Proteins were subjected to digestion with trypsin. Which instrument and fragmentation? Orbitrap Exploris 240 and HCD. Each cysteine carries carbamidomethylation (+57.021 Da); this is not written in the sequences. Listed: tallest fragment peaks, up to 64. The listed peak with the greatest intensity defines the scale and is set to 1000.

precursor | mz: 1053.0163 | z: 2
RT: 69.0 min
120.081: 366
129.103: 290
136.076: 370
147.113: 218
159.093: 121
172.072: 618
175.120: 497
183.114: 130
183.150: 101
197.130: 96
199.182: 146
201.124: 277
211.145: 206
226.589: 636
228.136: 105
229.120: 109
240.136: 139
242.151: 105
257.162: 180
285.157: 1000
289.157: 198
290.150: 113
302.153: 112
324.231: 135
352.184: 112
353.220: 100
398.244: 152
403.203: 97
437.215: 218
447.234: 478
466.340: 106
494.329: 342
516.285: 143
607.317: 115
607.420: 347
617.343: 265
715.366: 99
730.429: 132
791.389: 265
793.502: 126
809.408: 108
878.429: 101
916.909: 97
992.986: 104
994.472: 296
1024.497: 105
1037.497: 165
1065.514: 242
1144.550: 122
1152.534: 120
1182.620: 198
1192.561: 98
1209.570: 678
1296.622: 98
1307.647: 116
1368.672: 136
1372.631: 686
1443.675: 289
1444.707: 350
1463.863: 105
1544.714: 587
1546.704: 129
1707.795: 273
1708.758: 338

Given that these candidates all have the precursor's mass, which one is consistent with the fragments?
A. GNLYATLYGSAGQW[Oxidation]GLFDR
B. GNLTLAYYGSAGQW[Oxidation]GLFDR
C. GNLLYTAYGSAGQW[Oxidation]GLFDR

C = GNLLYTAYGSAGQW[Oxidation]GLFDR. b and y ions matched to peaks: 14 for A, 14 for B and 18 for C.

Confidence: 0.90
Ion assignments: {"Imm-F": 120.081, "Imm-Y": 136.076, "Imm-W": 159.093, "b2": 172.072, "y1": 175.120, "internal NL": 228.136, "a3": 257.162, "b3": 285.157, "y2": 290.150, "b4": 398.244, "y3": 437.215, "y5": 607.317, "b7-H2O": 715.366, "y6-H2O": 791.389, "y6": 809.408, "b8-H2O": 878.429, "y8": 994.472, "y18++": 1024.497, "y9": 1065.514, "y10": 1152.534, "y11-NH3": 1192.561, "y11": 1209.570, "b13": 1296.622, "y12": 1372.631, "y13": 1443.675, "y14": 1544.714, "y15": 1707.795}